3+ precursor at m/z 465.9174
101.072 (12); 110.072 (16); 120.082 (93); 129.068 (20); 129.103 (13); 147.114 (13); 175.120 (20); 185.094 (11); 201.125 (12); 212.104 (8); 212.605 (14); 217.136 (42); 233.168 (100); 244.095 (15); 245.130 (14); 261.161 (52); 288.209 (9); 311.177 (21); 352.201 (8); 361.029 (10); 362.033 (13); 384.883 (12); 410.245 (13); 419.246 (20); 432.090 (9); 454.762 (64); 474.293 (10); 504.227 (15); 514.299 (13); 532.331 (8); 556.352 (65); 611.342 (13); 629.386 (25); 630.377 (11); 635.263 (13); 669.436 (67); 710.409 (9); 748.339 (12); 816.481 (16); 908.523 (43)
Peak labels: 175.12 y1; 288.21 y2; 474.29 y3; 611.34 y4; 710.41 y5; 908.52 y7; 454.76 y7(2+); 384.88 y9(3+); 129.07 b2; 244.10 b3; 101.07 a2; 110.07 imm. H; 120.08 imm. F
Proposed sequence: AGDPFPTVHWLR
Est. probability: 99%
PTMs: none
Molecular formula: C66H94N18O16
Precursor mass error: +14.9 ppm
Intensity explained: 35%
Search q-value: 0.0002
From protein: Myosin light chain kinase, smooth muscle (MYLK, Q15746)
Residues: 745-756
Protein's organism: Homo sapiens
Residues the ladder does not order: A1-G2, P4-F5, P6-T7

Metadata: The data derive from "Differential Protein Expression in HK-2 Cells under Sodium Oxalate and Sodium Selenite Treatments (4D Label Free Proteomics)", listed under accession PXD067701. Origin (species): Homo sapiens. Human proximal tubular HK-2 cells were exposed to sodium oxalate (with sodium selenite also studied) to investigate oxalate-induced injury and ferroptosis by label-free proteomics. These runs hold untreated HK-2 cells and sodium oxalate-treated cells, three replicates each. Digestion protease: trypsin. MS instrument: Q Exactive | fragmentation: HCD.